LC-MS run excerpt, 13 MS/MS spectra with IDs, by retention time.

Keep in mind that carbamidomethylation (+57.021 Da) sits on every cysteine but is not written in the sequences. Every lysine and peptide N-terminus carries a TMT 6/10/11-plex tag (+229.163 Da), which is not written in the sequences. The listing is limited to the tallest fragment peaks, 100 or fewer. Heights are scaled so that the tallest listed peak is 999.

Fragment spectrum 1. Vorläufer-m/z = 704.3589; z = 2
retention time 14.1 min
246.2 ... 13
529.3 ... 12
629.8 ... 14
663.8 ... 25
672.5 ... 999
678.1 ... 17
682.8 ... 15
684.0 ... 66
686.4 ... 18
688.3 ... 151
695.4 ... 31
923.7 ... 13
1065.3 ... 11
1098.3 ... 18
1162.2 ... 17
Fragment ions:
m/z 529.3: b3 +LGE
m/z 695.4: parent-H2O++
Rank 1: LGEQM(+15.99)TQEAR
Conf.: 90%
Other possibilities: none in contention
Modified residues: oxidation on M5 | Error: +0.4 ppm | Bonds covered: 1 of 9 | Taxon: Homo sapiens

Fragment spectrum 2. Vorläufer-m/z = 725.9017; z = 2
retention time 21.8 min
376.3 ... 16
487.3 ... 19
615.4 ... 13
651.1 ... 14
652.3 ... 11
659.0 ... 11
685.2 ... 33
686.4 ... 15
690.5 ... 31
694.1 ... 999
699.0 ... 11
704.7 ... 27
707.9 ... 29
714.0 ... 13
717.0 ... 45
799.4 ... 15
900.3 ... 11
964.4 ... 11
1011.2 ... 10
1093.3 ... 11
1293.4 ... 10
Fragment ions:
m/z 376.3: y1 +K
m/z 652.3: y3 +M(+15.99)E
m/z 717.0: parent-H2O++
Rank 1: QEQALM(+15.99)EK
Conf.: 90%
Other possibilities: none in contention
Modified residues: oxidation on M6 | Error: -1.0 ppm | Bonds covered: 2 of 7 | Taxon: Homo sapiens

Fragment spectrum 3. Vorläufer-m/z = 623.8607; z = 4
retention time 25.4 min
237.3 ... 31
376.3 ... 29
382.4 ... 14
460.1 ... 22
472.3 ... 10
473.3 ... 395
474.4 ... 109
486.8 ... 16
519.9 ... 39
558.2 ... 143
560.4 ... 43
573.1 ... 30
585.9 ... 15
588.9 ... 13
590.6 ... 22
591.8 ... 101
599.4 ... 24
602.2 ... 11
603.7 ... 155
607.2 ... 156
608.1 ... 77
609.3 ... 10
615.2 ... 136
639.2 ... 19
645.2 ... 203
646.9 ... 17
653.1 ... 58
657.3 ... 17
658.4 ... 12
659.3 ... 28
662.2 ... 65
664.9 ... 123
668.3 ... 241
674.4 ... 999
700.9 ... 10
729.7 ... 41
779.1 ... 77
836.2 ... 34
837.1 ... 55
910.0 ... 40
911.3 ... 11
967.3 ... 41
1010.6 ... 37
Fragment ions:
m/z 376.3: y1 +K
m/z 473.3: y2 +P
m/z 237.3: y2++
m/z 560.4: y3 +S
m/z 674.4: y4 +N
m/z 573.1: b4++
m/z 664.9: b6++ +PS
m/z 729.7: b7++ +E
m/z 779.1: b8++ +V
m/z 558.2: b9+++ +D
m/z 910.0: b10++ +M(+15.99)
m/z 607.2: b10+++
m/z 967.3: b11++ +N
m/z 645.2: b11+++
m/z 1010.6: b12++ +S
m/z 668.3: b12-H2O+++
m/z 474.4: y2 iso1
Rank 1: KKAEPSEVDM(+15.99)NSPK
Conf.: 99%
Other possibilities: none in contention
Modified residues: oxidation on M10 | Error: +0.4 ppm | Bonds covered: 9 of 13 | Taxon: Homo sapiens

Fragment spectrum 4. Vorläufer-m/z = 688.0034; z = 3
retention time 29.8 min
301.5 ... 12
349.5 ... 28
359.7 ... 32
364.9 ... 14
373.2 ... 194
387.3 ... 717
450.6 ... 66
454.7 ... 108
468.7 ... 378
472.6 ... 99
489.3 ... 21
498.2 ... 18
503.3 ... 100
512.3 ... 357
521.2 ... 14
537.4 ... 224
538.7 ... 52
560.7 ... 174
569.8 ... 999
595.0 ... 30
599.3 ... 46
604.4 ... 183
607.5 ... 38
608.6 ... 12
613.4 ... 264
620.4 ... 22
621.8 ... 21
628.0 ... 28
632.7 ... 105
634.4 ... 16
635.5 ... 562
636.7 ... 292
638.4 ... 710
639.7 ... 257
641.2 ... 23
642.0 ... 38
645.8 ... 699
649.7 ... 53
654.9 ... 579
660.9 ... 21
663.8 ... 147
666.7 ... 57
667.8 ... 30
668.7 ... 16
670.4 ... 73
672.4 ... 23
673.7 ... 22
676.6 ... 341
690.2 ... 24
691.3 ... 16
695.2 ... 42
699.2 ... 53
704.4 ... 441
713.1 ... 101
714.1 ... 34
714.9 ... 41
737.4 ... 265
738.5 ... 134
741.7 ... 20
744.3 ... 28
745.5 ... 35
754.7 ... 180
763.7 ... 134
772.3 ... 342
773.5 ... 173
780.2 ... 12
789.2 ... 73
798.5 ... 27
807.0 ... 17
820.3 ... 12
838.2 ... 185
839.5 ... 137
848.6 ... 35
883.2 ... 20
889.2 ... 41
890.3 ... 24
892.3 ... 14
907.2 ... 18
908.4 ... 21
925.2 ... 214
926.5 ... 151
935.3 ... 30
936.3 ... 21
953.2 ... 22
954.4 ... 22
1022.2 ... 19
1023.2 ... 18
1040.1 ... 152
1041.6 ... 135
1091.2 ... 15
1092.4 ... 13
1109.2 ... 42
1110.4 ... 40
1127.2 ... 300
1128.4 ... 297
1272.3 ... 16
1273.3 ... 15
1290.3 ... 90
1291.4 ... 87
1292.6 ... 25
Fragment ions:
m/z 537.4: y5
m/z 638.4: y6 +T
m/z 737.4: y7 +V
m/z 838.2: y8 +T
m/z 925.2: y9 +S
m/z 1127.2: y11 +SD
m/z 1290.3: y12 +Y
m/z 645.8: y12++
m/z 635.5: b3 +ELY
m/z 772.3: b4 +H
m/z 468.7: b5++ +Y
m/z 663.8: b9++
m/z 713.1: b10++ +V
m/z 763.7: b11++ +T
m/z 636.7: b3 iso1
m/z 738.5: y7 iso1
m/z 773.5: b4 iso1
m/z 1291.4: y12 iso1
Rank 1: ELYHYSDSTVTSTSSR
Conf.: 99%
Other possibilities: none in contention
Modified residues: only the fixed ones | Error: +1.5 ppm | Bonds covered: 8 of 15 | Taxon: Homo sapiens

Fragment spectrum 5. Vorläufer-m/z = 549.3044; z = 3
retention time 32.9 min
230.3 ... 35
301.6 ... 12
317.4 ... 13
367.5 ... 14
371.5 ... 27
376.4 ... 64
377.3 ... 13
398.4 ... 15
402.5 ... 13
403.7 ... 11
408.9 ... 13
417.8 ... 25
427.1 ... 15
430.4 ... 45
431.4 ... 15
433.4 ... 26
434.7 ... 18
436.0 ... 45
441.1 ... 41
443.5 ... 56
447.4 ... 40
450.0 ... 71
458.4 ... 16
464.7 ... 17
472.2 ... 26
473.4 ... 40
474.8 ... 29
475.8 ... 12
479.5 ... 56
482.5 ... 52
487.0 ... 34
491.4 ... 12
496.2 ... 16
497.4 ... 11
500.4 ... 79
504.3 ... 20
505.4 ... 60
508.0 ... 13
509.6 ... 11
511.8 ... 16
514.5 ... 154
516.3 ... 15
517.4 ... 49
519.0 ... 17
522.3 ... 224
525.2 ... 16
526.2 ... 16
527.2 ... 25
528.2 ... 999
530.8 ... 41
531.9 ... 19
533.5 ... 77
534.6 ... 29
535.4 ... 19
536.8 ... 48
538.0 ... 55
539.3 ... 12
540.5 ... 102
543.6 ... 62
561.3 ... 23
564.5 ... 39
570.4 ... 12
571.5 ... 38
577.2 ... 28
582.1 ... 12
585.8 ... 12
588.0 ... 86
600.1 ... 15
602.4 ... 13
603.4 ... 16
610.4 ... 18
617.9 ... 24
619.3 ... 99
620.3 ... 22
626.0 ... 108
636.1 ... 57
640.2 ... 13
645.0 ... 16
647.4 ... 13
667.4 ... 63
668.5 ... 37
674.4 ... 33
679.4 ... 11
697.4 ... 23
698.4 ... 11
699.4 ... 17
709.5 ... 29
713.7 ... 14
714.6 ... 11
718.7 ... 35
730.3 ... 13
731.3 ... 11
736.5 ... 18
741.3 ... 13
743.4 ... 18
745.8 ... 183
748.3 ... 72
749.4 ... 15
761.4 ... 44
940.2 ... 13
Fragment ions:
m/z 376.4: y1 +K
m/z 619.3: y3 +NE
m/z 748.3: y4 +E
m/z 561.3: b3 +LM(+15.99)A
m/z 674.4: b4 +L
m/z 761.4: b5 +S
m/z 514.5: b7++ +HE
m/z 571.5: b8++ +N
m/z 377.3: y1 iso1
m/z 620.3: y3 iso1
m/z 749.4: y4 iso1
Rank 1: LM(+15.99)ALSHENEK
Conf.: 99%
Other possibilities: none in contention
Modified residues: oxidation on M2 | Error: +0.2 ppm | Bonds covered: 7 of 9 | Taxon: Homo sapiens

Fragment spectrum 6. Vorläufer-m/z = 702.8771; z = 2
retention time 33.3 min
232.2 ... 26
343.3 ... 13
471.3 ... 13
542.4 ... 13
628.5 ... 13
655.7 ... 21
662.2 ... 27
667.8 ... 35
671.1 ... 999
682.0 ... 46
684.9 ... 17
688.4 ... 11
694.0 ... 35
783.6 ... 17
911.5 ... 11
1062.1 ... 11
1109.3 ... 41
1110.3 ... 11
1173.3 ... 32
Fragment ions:
m/z 232.2: y2 +GR
m/z 343.3: b1 +L
m/z 471.3: b2 +Q
m/z 542.4: b3 +A
m/z 655.7: b4 +L
m/z 783.6: b5 +Q
m/z 694.0: parent-H2O++
Rank 1: LQALQQM(+15.99)DGR
Conf.: 90%
Other possibilities: none in contention
Modified residues: oxidation on M7 | Error: +0.2 ppm | Bonds covered: 6 of 9 | Taxon: Homo sapiens

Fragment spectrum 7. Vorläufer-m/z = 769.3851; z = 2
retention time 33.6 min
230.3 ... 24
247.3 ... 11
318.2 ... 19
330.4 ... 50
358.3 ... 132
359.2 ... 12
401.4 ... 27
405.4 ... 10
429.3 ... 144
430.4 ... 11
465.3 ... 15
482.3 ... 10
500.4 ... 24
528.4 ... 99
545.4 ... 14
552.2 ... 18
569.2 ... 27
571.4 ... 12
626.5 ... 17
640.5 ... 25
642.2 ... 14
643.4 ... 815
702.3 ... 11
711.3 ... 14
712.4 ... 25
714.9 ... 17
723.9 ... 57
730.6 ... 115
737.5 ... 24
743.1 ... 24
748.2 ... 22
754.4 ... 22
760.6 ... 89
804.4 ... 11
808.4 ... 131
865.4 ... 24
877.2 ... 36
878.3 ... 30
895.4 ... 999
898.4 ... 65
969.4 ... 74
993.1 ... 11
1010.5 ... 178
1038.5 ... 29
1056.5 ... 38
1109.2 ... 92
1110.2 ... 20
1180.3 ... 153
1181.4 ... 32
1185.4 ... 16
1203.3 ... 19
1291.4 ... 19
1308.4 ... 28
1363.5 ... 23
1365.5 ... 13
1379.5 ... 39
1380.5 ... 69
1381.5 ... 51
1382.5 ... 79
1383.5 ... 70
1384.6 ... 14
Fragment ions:
m/z 482.3: y3 +FCR
m/z 569.2: y4 +S
m/z 640.5: y5 +A
m/z 808.4: y7 +PA
m/z 895.4: y8 +S
m/z 1010.5: y9 +D
m/z 1109.2: y10 +V
m/z 1180.3: y11 +A
m/z 358.3: b1 +Q
m/z 429.3: b2 +A
m/z 528.4: b3 +V
m/z 643.4: b4 +D
m/z 730.6: b5 +S
m/z 898.4: b7 +PA
m/z 969.4: b8 +A
m/z 1056.5: b9 +S
m/z 712.4: b5-H2O
m/z 1038.5: b9-H2O
m/z 330.4: a1
m/z 401.4: a2
m/z 500.4: a3
m/z 760.6: parent-H2O++
m/z 359.2: b1 iso1
m/z 430.4: b2 iso1
m/z 1110.2: y10 iso1
m/z 1181.4: y11 iso1
Rank 1: QAVDSPAASFCR
Conf.: 99%
Other possibilities: none in contention
Modified residues: only the fixed ones | Error: -0.1 ppm | Bonds covered: 8 of 11 | Taxon: Homo sapiens

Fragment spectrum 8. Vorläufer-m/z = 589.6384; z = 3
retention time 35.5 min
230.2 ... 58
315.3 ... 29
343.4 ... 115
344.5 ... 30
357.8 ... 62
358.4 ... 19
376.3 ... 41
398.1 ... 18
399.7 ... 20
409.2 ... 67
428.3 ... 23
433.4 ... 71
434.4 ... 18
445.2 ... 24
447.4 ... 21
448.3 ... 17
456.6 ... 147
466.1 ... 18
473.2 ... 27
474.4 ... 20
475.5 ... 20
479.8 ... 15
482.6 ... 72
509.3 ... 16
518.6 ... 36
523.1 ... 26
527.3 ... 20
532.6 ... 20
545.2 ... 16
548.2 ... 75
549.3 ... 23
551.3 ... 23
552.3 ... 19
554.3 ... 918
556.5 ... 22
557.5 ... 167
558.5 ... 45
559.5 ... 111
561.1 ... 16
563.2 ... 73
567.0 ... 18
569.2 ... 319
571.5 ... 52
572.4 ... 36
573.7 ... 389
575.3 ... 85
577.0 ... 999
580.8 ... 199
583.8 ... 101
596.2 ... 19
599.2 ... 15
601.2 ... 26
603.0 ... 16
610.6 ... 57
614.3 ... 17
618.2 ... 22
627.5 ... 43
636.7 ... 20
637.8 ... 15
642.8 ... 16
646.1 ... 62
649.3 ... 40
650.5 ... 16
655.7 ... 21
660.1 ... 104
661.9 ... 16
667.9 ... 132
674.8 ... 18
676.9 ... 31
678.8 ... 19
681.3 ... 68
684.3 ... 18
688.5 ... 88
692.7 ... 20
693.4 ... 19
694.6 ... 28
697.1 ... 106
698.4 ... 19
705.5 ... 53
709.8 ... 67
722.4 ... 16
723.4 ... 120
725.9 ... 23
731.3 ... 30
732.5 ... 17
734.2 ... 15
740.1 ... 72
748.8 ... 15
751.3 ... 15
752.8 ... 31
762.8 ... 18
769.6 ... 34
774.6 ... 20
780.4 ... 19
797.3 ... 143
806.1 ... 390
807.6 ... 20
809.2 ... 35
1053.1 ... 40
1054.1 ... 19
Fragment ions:
m/z 548.2: y4
m/z 649.3: y5 +T
m/z 705.5: y11++
m/z 445.2: b2 +QS
m/z 559.5: b7++
m/z 610.6: b8++ +T
m/z 660.1: b9++ +V
m/z 740.1: b10++ +C
m/z 797.3: b11++ +N
m/z 583.8: parent-H2O+++
m/z 549.3: y4 iso1
Rank 1: QSLRPFCTVCNR
Conf.: 90%
Other possibilities: none in contention
Modified residues: only the fixed ones | Error: +0.8 ppm | Bonds covered: 7 of 11 | Taxon: Homo sapiens

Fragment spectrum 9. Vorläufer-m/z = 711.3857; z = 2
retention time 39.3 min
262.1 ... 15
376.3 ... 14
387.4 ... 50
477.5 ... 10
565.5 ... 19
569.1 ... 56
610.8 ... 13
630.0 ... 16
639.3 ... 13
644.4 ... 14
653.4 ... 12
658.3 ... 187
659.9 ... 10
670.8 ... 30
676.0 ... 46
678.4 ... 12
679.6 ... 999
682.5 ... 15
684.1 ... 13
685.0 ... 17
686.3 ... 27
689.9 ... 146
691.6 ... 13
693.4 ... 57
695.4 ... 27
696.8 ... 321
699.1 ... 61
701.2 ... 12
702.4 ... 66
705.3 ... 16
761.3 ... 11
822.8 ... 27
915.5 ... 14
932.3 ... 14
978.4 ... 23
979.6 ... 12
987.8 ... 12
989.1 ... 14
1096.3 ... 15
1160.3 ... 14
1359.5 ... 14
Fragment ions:
m/z 699.1: y7-H2O
m/z 702.4: parent-H2O++
Rank 1: M(+15.99)LSQLAAAESR
Conf.: 90%
Other possibilities: none in contention
Modified residues: oxidation on M1 | Error: +1.5 ppm | Bonds covered: 0 of 10 | Taxon: Homo sapiens

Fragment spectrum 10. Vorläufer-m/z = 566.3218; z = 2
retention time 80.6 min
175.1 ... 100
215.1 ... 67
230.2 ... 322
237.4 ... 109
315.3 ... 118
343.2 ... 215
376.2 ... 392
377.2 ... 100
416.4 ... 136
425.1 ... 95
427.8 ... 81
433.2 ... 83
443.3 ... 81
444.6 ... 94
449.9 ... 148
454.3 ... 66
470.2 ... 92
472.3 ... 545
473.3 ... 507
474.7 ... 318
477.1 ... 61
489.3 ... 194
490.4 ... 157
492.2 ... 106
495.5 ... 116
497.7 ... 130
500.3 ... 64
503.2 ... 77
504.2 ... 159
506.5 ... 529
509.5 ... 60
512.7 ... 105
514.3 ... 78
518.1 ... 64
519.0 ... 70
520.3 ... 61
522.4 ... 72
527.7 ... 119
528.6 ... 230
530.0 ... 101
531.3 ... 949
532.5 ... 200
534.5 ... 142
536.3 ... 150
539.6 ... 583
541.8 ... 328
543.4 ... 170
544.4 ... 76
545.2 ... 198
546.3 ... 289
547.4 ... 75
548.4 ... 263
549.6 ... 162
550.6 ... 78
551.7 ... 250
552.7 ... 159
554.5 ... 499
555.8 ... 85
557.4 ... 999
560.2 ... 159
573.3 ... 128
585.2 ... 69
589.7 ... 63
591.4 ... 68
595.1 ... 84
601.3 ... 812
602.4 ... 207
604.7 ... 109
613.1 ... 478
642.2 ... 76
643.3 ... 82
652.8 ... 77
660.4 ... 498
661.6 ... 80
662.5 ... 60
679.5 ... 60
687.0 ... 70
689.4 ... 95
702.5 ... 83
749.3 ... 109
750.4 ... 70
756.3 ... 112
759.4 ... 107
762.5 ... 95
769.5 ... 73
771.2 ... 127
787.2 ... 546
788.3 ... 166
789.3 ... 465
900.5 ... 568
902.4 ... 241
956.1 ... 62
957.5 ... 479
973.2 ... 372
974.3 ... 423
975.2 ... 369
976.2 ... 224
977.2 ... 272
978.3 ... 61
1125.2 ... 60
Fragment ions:
m/z 175.1: y1 +R
m/z 531.3: y4 +WLG
m/z 660.4: y5 +E
m/z 789.3: y6 +E
m/z 343.2: b1 +L
m/z 472.3: b2 +E
m/z 601.3: b3 +E
m/z 787.2: b4 +W
m/z 900.5: b5 +L
m/z 957.5: b6 +G
m/z 215.1: y2-NH3
m/z 514.3: y4-NH3
m/z 642.2: y5-H2O
m/z 643.3: y5-NH3
m/z 454.3: b2-H2O
m/z 769.5: b4-H2O
m/z 315.3: a1
m/z 573.3: a3
m/z 759.4: a4
m/z 557.4: parent-H2O++
m/z 532.5: y4 iso1
m/z 602.4: b3 iso1
m/z 788.3: b4 iso1
Rank 1: LEEWLGR
Conf.: 90%
Other possibilities: IEEWIGR (prob. 5%)
The I/L forms fit the peaks equally well.
Modified residues: only the fixed ones | Error: +0.3 ppm | Bonds covered: 6 of 6

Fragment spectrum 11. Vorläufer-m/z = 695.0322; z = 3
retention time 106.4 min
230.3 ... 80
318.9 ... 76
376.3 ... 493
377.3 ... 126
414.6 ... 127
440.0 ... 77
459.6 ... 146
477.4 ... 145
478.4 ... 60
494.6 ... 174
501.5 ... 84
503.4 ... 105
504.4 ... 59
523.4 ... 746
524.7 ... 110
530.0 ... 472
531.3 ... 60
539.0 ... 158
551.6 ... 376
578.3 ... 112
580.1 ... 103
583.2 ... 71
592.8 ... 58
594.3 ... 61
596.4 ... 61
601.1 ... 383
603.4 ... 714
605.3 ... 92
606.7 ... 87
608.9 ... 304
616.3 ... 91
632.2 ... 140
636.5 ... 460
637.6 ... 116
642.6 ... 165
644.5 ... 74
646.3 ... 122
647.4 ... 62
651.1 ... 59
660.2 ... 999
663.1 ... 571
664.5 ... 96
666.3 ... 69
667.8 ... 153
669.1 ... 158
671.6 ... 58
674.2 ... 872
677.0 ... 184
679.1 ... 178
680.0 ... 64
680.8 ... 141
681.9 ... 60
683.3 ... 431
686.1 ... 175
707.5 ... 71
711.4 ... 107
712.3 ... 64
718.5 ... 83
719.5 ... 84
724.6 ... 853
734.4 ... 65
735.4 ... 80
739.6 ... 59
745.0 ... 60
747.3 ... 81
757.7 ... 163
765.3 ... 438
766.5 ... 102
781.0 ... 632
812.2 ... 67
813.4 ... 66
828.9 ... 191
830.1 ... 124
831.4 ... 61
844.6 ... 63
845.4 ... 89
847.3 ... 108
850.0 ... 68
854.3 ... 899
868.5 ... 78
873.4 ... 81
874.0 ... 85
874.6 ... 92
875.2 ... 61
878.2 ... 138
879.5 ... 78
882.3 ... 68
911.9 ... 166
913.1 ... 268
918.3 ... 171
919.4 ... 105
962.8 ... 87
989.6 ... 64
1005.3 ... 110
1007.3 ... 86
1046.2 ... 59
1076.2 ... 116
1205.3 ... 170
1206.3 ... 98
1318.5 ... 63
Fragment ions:
m/z 376.3: y1 +K
m/z 523.4: y2 +M(+15.99)
m/z 636.5: y3 +I
m/z 318.9: y3++
m/z 765.3: y4 +E
m/z 440.0: y5++ +I
m/z 583.2: y8++ +SAE
m/z 734.4: y11++ +ACA
m/z 616.3: b4
m/z 847.3: b6 +AC
m/z 918.3: b7 +A
m/z 459.6: b7++
m/z 503.4: b8++ +S
m/z 539.0: b9++ +A
m/z 603.4: b10++ +E
m/z 1318.5: b11 +I
m/z 660.2: b11++
m/z 724.6: b12++ +E
m/z 781.0: b13++ +I
m/z 854.3: b14++ +M(+15.99)
m/z 747.3: y4-H2O
m/z 989.6: y6-H2O
m/z 530.0: b9-H2O++
m/z 594.3: b10-H2O++
m/z 845.4: b14-H2O++
m/z 377.3: y1 iso1
m/z 637.6: y3 iso1
m/z 766.5: y4 iso1
m/z 919.4: b7 iso1
Rank 1: GTVEACASAEIEIM(+15.99)K
Conf.: 99%
Other possibilities: none in contention
Modified residues: oxidation on M14 | Error: +0.2 ppm | Bonds covered: 10 of 14 | Taxon: Homo sapiens

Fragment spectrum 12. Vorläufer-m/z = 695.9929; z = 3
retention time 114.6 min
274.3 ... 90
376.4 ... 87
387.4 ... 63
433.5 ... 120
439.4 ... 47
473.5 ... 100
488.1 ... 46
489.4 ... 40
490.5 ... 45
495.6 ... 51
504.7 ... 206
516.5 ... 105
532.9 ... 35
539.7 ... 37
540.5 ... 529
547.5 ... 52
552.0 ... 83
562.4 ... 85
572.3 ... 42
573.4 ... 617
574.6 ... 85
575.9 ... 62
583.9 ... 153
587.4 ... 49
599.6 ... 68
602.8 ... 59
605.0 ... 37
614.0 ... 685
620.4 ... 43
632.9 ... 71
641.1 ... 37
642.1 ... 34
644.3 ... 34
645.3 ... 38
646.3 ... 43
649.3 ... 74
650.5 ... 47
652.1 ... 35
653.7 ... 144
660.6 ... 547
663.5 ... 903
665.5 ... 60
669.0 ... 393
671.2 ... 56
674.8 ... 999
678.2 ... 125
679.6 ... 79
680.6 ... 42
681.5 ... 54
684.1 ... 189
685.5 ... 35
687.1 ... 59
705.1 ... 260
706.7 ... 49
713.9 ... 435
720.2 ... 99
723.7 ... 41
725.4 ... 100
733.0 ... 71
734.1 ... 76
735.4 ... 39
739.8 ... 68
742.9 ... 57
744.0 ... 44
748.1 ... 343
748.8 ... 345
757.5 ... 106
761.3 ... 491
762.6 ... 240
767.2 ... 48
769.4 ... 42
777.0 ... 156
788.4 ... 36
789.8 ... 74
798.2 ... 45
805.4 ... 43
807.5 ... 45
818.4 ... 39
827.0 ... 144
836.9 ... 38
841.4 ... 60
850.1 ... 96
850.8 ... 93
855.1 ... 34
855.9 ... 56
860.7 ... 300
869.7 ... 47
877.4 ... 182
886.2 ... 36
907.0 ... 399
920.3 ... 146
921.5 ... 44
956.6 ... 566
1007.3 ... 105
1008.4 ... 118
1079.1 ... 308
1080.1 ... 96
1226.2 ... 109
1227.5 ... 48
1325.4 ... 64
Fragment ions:
m/z 274.3: y2 +VR
m/z 387.4: y3 +L
m/z 516.5: y4 +E
m/z 573.4: y5 +G
m/z 660.6: y6 +S
m/z 761.3: y7 +T
m/z 860.7: y8 +V
m/z 762.6: b4
m/z 877.4: b5 +D
m/z 1008.4: b6 +M
m/z 614.0: b8++ +AF
m/z 713.9: b10++ +VT
m/z 757.5: b11++ +S
m/z 850.8: b13++ +GE
m/z 907.0: b14++ +L
m/z 956.6: b15++ +V
m/z 705.1: b10-H2O++
m/z 777.0: b12-H2O++
m/z 504.7: y9++ or b6++
m/z 574.6: y5 iso1
Rank 1: CPDCDMAFVTSGELVR
Conf.: 99%
Other possibilities: none in contention
Modified residues: only the fixed ones | Error: +1.7 ppm | Bonds covered: 11 of 15 | Taxon: Homo sapiens

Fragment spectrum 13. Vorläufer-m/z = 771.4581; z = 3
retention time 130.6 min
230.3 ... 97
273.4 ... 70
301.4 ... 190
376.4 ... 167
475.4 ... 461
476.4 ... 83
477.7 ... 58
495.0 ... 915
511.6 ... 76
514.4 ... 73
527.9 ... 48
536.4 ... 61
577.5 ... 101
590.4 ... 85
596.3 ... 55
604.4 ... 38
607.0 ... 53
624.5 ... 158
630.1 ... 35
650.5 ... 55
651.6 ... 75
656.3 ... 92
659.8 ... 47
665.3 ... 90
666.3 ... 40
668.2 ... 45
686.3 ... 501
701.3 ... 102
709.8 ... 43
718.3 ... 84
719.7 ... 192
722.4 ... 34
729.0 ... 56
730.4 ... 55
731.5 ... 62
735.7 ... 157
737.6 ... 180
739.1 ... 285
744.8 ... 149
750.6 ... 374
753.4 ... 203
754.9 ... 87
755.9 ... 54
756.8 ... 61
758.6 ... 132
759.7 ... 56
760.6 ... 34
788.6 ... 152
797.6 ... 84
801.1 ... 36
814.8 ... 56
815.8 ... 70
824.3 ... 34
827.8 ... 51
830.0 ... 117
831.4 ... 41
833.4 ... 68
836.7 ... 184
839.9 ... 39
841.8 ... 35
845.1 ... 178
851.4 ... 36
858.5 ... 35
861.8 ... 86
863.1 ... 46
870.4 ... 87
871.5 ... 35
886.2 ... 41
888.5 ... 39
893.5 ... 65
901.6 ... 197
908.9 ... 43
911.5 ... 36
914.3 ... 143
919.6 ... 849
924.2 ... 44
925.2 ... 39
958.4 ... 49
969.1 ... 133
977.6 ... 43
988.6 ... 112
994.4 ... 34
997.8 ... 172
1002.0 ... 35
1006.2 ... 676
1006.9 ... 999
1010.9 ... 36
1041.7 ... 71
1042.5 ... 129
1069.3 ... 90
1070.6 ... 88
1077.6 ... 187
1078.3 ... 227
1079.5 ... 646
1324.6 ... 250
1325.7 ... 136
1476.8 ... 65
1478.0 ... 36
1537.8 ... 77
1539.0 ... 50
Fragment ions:
m/z 376.4: y1 +K
m/z 475.4: y2 +V
m/z 590.4: y3 +D
m/z 988.6: y6 +LRE
m/z 495.0: y6++
m/z 739.1: y11++
m/z 845.1: y13++ +LV
m/z 901.6: y14++ +I
m/z 1006.9: y16++ +PI
m/z 301.4: b1 +A
m/z 511.6: b3 +PI
m/z 624.5: b4 +I
m/z 737.6: b5 +L
m/z 836.7: b6 +V
m/z 719.7: b12++
m/z 797.6: b13++ +R
m/z 919.6: b15++ +ED
m/z 969.1: b16++ +V
m/z 997.8: y16-H2O++
m/z 273.4: a1
m/z 788.6: y12++ or b13-H2O++
m/z 476.4: y2 iso1
Rank 1: APIILVGTQSDLREDVK
Conf.: 99%
Other possibilities: none in contention
Modified residues: only the fixed ones | Error: +0.3 ppm | Bonds covered: 11 of 16 | Taxon: Homo sapiens

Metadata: Organism(s): Homo sapiens. Recorded for this sample: run type: fraction series; material: hiPSC-derived pancreatic endocrine cells and adult pancreatic islets (mixed in TMT pool); extract: basic pH reversed-phase peptide fraction. Proteolysis was carried out with trypsin. Spectra were acquired by CID fragmentation; the instrument was Orbitrap Fusion. Fragment tolerance: 0.5 m/z.